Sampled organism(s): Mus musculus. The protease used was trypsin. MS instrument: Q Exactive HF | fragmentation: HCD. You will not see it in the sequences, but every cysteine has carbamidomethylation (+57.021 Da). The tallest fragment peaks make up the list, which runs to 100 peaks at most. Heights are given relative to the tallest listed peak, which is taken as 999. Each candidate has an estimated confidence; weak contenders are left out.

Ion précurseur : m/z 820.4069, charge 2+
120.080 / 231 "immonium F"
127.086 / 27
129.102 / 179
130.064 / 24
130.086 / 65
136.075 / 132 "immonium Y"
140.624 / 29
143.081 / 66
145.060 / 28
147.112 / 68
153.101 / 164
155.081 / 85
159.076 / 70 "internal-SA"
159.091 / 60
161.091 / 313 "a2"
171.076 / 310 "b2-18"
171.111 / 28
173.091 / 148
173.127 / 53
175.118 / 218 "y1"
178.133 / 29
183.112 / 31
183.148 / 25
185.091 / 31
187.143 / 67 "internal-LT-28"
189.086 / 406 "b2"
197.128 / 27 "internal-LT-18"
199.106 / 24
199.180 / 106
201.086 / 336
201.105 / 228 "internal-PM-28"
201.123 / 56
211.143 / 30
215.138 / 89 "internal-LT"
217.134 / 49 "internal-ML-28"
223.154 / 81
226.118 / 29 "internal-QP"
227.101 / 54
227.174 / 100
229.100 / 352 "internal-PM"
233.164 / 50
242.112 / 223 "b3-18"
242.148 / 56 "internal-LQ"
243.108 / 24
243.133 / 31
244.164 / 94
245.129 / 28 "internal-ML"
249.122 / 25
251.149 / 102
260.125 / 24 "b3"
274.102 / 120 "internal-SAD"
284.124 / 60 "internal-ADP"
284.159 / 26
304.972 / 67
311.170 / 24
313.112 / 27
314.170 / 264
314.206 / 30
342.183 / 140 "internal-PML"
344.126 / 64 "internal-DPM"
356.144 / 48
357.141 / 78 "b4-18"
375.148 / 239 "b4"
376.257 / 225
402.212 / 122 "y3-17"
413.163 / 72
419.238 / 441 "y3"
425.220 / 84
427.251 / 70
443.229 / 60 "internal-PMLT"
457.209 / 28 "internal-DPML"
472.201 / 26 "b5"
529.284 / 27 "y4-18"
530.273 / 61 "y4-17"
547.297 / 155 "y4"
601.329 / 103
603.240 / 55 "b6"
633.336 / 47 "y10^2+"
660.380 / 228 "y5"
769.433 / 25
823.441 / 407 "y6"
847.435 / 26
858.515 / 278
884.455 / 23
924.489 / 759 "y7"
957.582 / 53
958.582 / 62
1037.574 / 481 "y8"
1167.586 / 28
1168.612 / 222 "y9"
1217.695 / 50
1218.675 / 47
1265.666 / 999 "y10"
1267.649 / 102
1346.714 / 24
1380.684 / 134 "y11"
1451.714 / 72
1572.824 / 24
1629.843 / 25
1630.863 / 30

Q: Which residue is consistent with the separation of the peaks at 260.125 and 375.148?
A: Gap 115.023: aspartate (D), residue mass 115.027.

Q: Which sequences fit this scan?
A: TSADPMLTYLQPFR
Est. probability: 99%
Probable co-eluting peptide: AELLISTVGPEECVVPFLTRPK [z=3] - y1 147.112, b2 201.086, y2 244.164, b3 314.170, b4 427.251, y7 858.515, y8 957.582